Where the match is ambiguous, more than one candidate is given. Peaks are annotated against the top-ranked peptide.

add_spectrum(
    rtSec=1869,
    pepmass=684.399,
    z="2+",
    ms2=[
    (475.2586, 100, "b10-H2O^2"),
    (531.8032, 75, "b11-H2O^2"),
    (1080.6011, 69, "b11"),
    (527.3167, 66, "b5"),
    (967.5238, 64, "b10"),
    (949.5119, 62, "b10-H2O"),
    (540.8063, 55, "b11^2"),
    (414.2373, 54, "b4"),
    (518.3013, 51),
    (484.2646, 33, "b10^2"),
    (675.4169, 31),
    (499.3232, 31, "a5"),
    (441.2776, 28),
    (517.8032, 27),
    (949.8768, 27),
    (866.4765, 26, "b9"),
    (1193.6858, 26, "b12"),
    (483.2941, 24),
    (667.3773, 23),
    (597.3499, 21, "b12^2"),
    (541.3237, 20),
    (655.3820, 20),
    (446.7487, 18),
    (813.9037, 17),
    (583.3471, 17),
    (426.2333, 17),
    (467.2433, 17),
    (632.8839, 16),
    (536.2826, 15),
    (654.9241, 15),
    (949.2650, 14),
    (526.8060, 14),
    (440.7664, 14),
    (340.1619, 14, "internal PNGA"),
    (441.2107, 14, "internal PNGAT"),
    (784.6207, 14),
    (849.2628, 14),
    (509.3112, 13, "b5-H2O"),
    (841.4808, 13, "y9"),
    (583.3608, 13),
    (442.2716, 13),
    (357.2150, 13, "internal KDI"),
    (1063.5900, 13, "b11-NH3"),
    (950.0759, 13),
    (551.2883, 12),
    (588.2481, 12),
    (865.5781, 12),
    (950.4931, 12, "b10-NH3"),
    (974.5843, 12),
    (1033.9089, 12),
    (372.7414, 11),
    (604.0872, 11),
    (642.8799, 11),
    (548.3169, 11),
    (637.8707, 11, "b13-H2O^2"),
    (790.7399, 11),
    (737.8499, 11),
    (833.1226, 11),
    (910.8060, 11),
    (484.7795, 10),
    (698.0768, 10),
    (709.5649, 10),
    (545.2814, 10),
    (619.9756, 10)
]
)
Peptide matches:
* AVKDIPNGATLLVG (0.90)
Mods: none | Molecular formula: C61H106N16O19 | Intensity explained: 53% | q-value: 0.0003 | Protein's organism: Mus musculus | Residues whose order the peaks leave open: A1-D4, P6-A9, V13-G14

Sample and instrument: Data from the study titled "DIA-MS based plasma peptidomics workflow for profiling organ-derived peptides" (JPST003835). The analysed material came from Mus musculus. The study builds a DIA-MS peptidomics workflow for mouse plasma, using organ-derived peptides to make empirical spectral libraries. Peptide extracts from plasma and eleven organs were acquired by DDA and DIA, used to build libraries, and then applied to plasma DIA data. Conditions of this sample: material: kidney; extract: endogenous peptide extract. Enzyme: none (no digestion step). The spectra were recorded on timsTOF HT.